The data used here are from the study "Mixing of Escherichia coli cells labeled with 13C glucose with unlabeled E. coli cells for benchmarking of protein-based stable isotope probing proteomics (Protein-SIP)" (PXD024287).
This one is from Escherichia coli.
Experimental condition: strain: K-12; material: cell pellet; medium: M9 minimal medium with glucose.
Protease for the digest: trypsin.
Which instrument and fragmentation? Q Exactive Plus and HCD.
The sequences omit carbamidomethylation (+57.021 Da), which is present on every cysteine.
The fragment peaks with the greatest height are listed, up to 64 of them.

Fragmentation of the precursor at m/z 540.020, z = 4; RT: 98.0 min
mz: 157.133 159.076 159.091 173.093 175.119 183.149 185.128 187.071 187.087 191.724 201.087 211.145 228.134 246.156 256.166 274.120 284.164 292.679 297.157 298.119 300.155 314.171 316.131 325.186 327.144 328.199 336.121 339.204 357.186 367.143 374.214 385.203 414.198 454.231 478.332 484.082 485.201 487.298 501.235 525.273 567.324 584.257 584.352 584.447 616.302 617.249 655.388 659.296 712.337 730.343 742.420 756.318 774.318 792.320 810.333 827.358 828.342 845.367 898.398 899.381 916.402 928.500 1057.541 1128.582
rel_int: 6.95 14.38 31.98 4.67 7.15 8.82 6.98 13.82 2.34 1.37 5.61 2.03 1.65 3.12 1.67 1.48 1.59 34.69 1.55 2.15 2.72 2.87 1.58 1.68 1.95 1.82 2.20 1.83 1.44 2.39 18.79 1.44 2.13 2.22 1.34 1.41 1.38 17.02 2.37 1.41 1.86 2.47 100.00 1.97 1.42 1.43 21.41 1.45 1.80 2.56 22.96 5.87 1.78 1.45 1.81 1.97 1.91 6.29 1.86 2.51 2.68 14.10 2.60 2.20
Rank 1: DALNSGDTAALAEWSAPIQAR
Estimated confidence: firm
Modified residues: none | Bonds covered: 16 of 20 | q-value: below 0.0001 | Residues the ladder does not order: D1-A2, G6-A9
Ions assigned:
* 157.133 = int. AL-CO
* 159.076 = a(2)+
* 159.091 = imm. W
* 173.093 = int. TA
* 175.119 = y(1)+
* 183.149 = int. PI-CO
* 185.128 = int. AL
* 187.071 = b(2)+
* 201.087 = int. AE
* 211.145 = int. PI
* 228.134 = int. LN
* 246.156 = y(2)+
* 256.166 = int. AAL
* 274.120 = int. WS
* 284.164 = y(5)-NH3++
* 292.679 = y(5)++
* 298.119 = int. EW-H2O
* 300.155 = b(3)+
* 314.171 = int. LAE
* 316.131 = int. EW
* 328.199 = y(6)++
* 339.204 = int. PIQ
* 357.186 = y(3)-NH3+
* 374.214 = y(3)+
* 414.198 = b(4)+
* 487.298 = y(4)+
* 501.235 = b(5)+
* 567.324 = y(5)-NH3+
* 584.352 = y(5)+
* 655.388 = y(6)+
* 742.420 = y(7)+
* 756.318 = b(8)-H2O+
* 827.358 = b(9)-H2O+
* 828.342 = b(9)-NH3+
* 845.367 = b(9)+
* 898.398 = b(10)-H2O+
* 899.381 = b(10)-NH3+
* 916.402 = b(10)+
* 928.500 = y(8)+
* 1057.541 = y(9)+
* 1128.582 = y(10)+